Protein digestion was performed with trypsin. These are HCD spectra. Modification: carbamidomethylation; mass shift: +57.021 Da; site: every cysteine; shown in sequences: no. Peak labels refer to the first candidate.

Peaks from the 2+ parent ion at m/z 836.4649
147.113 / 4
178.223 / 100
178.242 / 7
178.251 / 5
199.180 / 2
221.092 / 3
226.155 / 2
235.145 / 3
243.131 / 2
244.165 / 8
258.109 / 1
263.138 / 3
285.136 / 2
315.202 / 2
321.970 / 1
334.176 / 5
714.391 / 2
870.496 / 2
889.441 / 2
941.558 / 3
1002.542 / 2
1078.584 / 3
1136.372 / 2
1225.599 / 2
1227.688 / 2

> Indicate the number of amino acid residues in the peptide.
16 amino acid residues.

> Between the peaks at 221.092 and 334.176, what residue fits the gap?
The spacing of 113.084 matches leucine or isoleucine (L/I), whose residue mass is 113.084.

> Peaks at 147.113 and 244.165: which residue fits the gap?
The spacing comes out at 97.052. That corresponds to proline (P), residue mass 97.053.

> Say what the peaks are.
147.113 y(1) | 221.092 b(2) | 226.155 y(2)-H2O | 244.165 y(2) | 315.202 y(3) | 334.176 b(3) | 870.496 y(9) | 1002.542 b(9) | 1078.584 y(11)

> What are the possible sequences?
- YGLIFHASLVGQAAPK: very strong

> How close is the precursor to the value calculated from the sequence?
With a calculated m/z of 836.4645, the error comes to +0.5 ppm.

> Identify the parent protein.
Probable nucleolar protein 5-2 (NOP5-2, Q9MAB3), residues 337 to 352.